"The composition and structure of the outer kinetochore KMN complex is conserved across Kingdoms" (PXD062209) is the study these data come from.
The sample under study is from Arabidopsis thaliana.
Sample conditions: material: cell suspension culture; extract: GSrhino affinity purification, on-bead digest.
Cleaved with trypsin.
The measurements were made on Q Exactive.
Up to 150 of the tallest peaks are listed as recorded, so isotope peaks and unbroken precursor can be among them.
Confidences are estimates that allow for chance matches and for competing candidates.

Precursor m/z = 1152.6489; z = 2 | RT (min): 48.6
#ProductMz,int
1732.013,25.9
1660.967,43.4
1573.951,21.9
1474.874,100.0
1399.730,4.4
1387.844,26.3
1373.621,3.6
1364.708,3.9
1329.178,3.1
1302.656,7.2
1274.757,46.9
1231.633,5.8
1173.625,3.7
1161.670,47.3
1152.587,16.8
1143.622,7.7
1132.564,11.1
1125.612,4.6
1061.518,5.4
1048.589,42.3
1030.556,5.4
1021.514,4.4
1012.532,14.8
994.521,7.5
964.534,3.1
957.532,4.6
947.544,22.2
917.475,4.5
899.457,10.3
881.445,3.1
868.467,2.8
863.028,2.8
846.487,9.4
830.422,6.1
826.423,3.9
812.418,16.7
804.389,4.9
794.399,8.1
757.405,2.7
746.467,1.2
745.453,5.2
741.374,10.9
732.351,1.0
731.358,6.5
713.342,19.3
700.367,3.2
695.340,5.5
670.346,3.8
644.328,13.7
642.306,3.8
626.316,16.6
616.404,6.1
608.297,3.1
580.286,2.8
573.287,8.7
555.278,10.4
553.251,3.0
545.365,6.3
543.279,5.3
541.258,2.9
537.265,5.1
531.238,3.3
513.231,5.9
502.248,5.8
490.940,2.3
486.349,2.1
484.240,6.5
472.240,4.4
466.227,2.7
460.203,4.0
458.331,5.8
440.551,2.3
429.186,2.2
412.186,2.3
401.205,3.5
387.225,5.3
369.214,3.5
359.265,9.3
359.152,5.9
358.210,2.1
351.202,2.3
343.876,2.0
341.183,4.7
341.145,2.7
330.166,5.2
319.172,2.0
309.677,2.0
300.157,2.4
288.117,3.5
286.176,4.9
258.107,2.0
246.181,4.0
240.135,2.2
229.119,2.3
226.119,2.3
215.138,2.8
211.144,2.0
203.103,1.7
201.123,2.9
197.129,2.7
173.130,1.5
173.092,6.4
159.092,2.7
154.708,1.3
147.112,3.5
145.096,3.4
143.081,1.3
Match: TALTDAASVSLLLTTTEASVLVK
Confidence: 99%
Monoisotopic mass: 2303.2836 Da
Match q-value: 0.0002
Precursor neutral mass: 2303.283 Da
Order not fixed by the main ion series: T1-A2
Labelled peaks: 143.081 = internal AA, 145.096 = a2, 147.112 = y1, 173.092 = b2, 173.130 = internal SL-CO, 197.129 = internal LT-H2O, 201.123 = internal SL, 203.103 = internal TT, 215.138 = internal LT, 246.181 = y2, 258.107 = internal DAA, 286.176 = b3, 288.117 = internal TDA, 330.166 = internal LTD, 359.265 = y3, 369.214 = b4-H2O, 387.225 = b4, 401.205 = internal ALTD, 458.331 = y4, 484.240 = b5-H2O, 502.248 = b5, 545.365 = y5, 555.278 = b6-H2O, 573.287 = b6, 616.404 = y6, 626.316 = b7-H2O, 644.328 = b7, 713.342 = b8-H2O, 731.358 = b8, 745.453 = y7, 812.418 = b9-H2O, 830.422 = b9, 846.487 = y8, 899.457 = b10-H2O, 947.544 = y9, 1012.532 = b11-H2O, 1030.556 = b11, 1048.589 = y10, 1125.612 = b12-H2O, 1143.622 = b12, 1161.670 = y11, 1274.757 = y12, 1387.844 = y13, 1474.874 = y14, 1573.951 = y15, 1660.967 = y16, 1732.013 = y17